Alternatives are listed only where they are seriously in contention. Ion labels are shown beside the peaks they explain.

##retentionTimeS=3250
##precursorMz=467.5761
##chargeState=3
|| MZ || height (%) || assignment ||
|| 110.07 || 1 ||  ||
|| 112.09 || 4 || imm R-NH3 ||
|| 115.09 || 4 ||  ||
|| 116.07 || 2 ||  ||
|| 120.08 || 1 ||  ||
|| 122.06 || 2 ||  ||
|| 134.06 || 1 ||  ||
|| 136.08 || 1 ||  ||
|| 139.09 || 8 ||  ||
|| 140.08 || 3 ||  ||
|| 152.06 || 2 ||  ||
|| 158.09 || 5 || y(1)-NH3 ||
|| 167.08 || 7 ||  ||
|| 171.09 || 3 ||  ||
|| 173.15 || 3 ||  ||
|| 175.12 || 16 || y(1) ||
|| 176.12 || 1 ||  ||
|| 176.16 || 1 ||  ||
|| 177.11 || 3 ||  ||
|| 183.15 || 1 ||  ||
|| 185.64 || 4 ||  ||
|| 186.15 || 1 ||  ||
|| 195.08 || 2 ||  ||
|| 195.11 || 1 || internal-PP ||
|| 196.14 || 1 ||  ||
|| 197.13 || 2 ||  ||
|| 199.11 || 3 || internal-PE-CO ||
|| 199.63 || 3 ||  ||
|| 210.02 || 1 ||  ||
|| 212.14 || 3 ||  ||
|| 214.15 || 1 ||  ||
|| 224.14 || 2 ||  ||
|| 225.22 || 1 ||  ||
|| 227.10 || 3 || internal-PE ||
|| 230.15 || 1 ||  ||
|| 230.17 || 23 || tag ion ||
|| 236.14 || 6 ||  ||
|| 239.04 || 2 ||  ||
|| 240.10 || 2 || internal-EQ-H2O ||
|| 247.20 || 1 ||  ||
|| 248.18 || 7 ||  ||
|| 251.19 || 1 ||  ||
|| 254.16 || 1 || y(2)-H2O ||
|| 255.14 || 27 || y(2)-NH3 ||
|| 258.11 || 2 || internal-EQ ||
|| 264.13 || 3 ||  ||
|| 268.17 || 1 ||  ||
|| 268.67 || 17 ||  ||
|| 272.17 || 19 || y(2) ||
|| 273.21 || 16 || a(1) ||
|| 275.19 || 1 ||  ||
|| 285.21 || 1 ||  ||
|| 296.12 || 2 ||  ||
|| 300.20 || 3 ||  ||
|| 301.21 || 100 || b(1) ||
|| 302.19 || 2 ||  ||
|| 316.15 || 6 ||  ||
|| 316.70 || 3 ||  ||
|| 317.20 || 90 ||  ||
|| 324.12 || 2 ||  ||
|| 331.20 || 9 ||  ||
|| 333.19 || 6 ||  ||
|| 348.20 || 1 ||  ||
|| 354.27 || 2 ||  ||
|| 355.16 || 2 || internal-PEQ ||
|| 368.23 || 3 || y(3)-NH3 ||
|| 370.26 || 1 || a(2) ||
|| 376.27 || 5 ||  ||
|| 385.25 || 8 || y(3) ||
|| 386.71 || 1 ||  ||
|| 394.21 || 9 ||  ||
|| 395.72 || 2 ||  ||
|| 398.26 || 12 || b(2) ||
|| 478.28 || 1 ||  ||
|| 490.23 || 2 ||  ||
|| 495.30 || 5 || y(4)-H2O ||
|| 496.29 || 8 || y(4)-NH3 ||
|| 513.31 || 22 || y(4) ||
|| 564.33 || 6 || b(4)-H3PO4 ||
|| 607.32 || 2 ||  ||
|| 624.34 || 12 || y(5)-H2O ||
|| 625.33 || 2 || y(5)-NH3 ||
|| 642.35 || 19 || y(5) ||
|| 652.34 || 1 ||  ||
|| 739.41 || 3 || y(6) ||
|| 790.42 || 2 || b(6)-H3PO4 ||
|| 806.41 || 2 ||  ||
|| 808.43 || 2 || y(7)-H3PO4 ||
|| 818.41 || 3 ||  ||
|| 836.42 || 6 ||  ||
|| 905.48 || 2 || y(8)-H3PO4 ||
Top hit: (tmt)-APPS(ph)PEQLPR 99%
Calculated monoisotopic mass: 1399.7064 Da | Matched intensity: 55% | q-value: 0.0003 | Source protein: Chromodomain-helicase-DNA-binding protein 5 (CHD5, Q8TDI0) | Protein positions: 1628-1637 | Observed mass: 1399.706 Da

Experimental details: Species of origin: Homo sapiens. Enzymatic digestion was performed using trypsin. Instrument = Q Exactive.